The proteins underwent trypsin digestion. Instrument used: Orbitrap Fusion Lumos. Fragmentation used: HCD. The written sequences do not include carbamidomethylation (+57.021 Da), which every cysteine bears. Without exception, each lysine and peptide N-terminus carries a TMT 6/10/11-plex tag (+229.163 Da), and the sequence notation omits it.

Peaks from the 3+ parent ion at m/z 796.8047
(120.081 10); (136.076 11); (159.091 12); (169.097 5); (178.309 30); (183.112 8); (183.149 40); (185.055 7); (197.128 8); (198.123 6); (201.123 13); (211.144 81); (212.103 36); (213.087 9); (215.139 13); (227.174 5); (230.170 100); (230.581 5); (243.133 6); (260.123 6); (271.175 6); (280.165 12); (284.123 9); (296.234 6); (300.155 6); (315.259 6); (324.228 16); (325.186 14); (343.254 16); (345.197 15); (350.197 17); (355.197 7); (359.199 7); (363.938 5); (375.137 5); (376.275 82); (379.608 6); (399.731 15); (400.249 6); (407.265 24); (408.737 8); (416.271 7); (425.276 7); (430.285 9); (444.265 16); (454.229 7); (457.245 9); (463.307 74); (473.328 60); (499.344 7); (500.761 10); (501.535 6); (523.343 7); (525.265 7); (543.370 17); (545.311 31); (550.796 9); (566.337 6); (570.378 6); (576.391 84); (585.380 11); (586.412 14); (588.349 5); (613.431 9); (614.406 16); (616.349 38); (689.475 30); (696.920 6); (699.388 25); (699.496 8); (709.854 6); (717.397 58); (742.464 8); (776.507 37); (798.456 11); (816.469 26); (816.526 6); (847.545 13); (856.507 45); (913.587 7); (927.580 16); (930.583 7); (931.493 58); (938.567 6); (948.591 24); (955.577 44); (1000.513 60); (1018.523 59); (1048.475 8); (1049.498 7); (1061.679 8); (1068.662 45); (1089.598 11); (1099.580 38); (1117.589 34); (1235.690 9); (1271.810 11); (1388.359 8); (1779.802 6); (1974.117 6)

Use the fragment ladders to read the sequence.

Charge 3+ and m/z 796.8047 put the neutral mass of the precursor at 2387.392 Da.

For the y series, read from the C-terminus and start from water plus a proton (19.018):
y1 376.275: +357.257 = K(+229.16)
y2 463.307: +87.032 = S
y3 576.391: +113.084 = L/I
y4 689.475: +113.084 = L/I
y5 776.507: +87.032 = S
y6 847.545: +71.038 = A
y7 948.591: +101.046 = T
y8 1061.679: +113.088 = L/I
y10 1271.810: +210.131 = perhaps L/I + P (order unknown)
From the last y ion to the intact peptide (MH+): 1116.59 = an unresolved gap

b ladder (N-terminus first), start = proton (1.007):
b1 345.197: +344.190 = D with the terminal +229.16
b2 444.265: +99.068 = V
b3 545.311: +101.046 = T
b4 616.349: +71.038 = A
b5 717.397: +101.048 = T
b6 816.469: +99.072 = V
b7 931.493: +115.024 = D
b8 1018.523: +87.030 = S
b9 1117.589: +99.066 = V

What the steps support is DVTATVDSV[210.131 Da]LTASLLSK; they leave the rest open. Each L may be isoleucine.

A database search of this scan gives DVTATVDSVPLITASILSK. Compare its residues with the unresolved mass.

PL weighs 210.137, for the gap of 210.131.
Its calculated mass is 2387.393 Da, and the precursor gives 2387.392.

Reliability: confident
Fragment annotation: internal VT-18 183.112; internal PL-28 183.149; internal VP 197.128; internal VT 201.123; internal PL 211.144; internal IT 215.139; internal LI 227.174; whole tag 230.170; internal TAS 260.123; internal PLI 324.228; b_1 345.197; y_1 376.275; a_2 416.271; internal PLIT 425.276; b_2 444.265; y_2 463.307; b_3 545.311; y_3 576.391; b_4 616.349; y_4 689.475; b_5-18 699.388; b_5 717.397; y_5 776.507; b_6-18 798.456; b_6 816.469; y_6 847.545; y_7-18 930.583; b_7 931.493; y_7 948.591; b_8-18 1000.513; b_8 1018.523; y_8 1061.679; a_9 1089.598; b_9-18 1099.580; b_9 1117.589; y_10 1271.810